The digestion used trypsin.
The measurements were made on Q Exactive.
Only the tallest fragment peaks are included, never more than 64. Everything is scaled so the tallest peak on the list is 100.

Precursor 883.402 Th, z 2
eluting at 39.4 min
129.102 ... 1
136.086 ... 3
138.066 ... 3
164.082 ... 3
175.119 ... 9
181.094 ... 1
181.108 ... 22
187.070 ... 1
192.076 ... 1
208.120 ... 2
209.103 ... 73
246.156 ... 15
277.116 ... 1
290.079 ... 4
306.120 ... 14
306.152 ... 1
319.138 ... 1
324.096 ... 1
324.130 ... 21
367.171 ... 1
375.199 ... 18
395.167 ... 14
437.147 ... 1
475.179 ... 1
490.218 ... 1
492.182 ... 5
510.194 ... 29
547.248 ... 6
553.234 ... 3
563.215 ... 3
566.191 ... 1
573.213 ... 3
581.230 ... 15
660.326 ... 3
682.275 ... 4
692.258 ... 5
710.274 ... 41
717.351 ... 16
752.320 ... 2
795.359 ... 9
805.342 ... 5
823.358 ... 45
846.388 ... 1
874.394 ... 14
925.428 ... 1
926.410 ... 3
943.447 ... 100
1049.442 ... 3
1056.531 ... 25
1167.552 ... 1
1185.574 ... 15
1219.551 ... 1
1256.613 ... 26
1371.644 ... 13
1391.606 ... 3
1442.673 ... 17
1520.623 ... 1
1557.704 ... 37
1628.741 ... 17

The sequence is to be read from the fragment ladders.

Precursor m/z = 883.402, charge = 2+, neutral mass = 1764.789 Da.

y series | from C-terminus | start H2O + H+ (19.018):
y1 175.119: +156.101 = R
y2 246.156: +71.037 = A
y3 375.199: +129.043 = E
y5 547.248: +172.049 = a gap, perhaps D + G
y6 660.326: +113.078 = L/I
y7 717.351: +57.025 = G
y8 846.388: +129.037 = E
y9 943.447: +97.059 = P
y10 1056.531: +113.084 = L/I
y11 1185.574: +129.043 = E
y12 1256.613: +71.039 = A
y13 1371.644: +115.031 = D
y14 1442.673: +71.029 = A
y15 1557.704: +115.031 = D
y16 1628.741: +71.037 = A
The gap from the last y ion to the whole peptide (MH+) is 137.06, which corresponds to H

Stepping through the b ions from the N-terminus, beginning from a proton (1.007):
b2 209.103: +208.096 = a gap, perhaps A + H
b3 324.130: +115.027 = D
b4 395.167: +71.037 = A
b5 510.194: +115.027 = D
b6 581.230: +71.036 = A
b7 710.274: +129.044 = E
b8 823.358: +113.084 = L/I
b ion 1219.551: +396.193 = a stretch that the mass alone does not identify
b ion 1391.606: +172.055 = a gap, perhaps D + G
From the final b ion to the whole peptide (MH+ minus water): 356.18 = a stretch that the mass alone does not identify

Combined: HADADAELPEGL[172.055]EAR. These steps give only the mass of each gap. L = Leu or Ile.

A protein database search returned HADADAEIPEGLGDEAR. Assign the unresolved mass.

The gap of 172.055 is GD, calculated 172.048.
Peptide mass: 1764.791 Da (calculated).

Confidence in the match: secure, 99%
Fragment matches: y1 (175.119); y2 (246.156); y3 (375.199); y5 (547.248); y6 (660.326); y7 (717.351); y8 (846.388); y9 (943.447); y10 (1056.531); y11 (1185.574); y12 (1256.613); y13 (1371.644); y14 (1442.673); y15 (1557.704); y16 (1628.741); b2 (209.103); b3 (324.130); b4 (395.167); b5 (510.194); b6 (581.230); b7 (710.274); b8 (823.358); b12 (1219.551); b14 (1391.606); y9-H2O (925.428); b3-H2O (306.120); b5-H2O (492.182); b6-H2O (563.215); b7-H2O (692.258); b8-H2O (805.342); a2 (181.108); a4 (367.171); a6 (553.234); a7 (682.275); a8 (795.359); precursor-H2O++ (874.394); int. AD (187.070)